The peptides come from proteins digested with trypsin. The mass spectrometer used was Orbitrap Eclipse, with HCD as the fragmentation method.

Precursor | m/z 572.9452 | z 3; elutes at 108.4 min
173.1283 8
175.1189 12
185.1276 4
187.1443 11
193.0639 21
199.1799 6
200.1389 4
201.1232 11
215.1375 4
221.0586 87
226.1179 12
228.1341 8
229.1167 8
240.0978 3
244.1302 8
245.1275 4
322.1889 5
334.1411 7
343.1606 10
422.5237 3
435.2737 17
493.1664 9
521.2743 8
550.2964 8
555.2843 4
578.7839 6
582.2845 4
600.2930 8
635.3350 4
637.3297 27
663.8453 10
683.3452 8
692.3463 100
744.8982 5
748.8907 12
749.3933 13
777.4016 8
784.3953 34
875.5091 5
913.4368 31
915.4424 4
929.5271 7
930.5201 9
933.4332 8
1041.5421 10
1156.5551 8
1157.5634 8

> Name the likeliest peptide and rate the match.
1) M(diox)GIGGLDKEFSDIFR: probable, 90%

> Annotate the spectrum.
{"y12 2+": 692.3463, "b2": 221.0586, "y6": 784.3953, "y7": 913.4368, "y5": 637.3297, "a2": 193.0639, "y3": 435.2737, "y13 2+ isotope": 749.3933, "y13 2+": 748.8907, "y1": 175.1189, "int. LD-CO": 201.1232, "y8": 1041.5421, "int. GGLD": 343.1606, "y11 2+": 663.8453, "y9 isotope": 1157.5634, "int. LD": 229.1167, "b9": 933.4332, "y4": 550.2964, "y8 2+": 521.2743, "y12-H2O 2+": 683.3452, "int. GIG": 228.1341, "y9": 1156.5551, "int. DK": 244.1302, "y14 2+": 777.4016, "b3": 334.1411, "y9 2+": 578.7839, "y2": 322.1889, "y10 2+": 635.3350}

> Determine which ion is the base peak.
m/z 692.3463 is due to y12 2+, that is, the last 12 residues (GGLDKEFSDIFR), charge 2+.

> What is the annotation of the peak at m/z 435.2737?
Ion: y3. m/z: 435.2737. Corresponds to the last 3 residues (IFR), charge 1+.

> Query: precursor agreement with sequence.
m/z calculated: 572.9469. Resulting error: -3.0 ppm.

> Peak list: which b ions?
b2, b3 and b9.